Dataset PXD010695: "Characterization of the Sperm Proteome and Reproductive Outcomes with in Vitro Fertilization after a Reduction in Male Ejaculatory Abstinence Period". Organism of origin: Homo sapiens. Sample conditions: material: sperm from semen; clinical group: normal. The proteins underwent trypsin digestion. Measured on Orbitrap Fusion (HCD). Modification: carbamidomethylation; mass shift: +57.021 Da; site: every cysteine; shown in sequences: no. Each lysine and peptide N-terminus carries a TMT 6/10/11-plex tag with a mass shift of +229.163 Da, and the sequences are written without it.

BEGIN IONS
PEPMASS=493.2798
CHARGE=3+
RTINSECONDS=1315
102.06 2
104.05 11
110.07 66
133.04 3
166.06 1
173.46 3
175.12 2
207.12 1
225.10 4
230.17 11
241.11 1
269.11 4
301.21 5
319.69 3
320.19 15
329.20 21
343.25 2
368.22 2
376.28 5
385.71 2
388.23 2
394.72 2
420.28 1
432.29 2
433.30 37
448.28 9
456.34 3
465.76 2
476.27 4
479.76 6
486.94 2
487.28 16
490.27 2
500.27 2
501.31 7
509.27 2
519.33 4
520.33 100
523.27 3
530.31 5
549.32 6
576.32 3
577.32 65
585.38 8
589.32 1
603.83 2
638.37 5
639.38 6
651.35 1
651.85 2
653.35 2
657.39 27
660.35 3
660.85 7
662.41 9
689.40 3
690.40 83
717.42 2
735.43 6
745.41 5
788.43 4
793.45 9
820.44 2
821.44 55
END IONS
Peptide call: AFELMHSGK (confident)
Modifications: only the fixed ones
Formula: C61[13C]8H110N14[15N]2O17S
Theoretical neutral mass: 1476.8165 Da
Backbone bonds with an ion: 8 of 8
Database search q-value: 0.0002
Protein match: Alcohol dehydrogenase class-3 (ADH5, P11766)
Location: 358-366
Species: Homo sapiens
Observed mass: 1476.818 Da
Matched peaks: 376.28 is y1+ +K, 433.30 is y2+ +G, 520.33 is y3+ +S, 657.39 is y4+ +H, 329.20 is y4++, 788.43 is y5+ +M, 394.72 is y5++, 589.32 is y8++ +FEL, 301.21 is b1+ +A, 448.28 is b2+ +F, 577.32 is b3+ +E, 690.40 is b4+ +L, 821.44 is b5+ +M, 479.76 is b6++ +H, 523.27 is b7++ +S, 639.38 is y4-H2O+, 320.19 is y4-H2O++, 385.71 is y5-H2O++, 420.28 is a2+, 549.32 is a3+, 662.41 is a4+, 793.45 is a5+, 487.28 is prec-H2O+++, 225.10 is internal HS, 241.11 is internal MH-CO, 269.11 is internal MH, 102.06 is immonium E, 104.05 is immonium M, 110.07 is immonium H, 230.17 is cleaved tag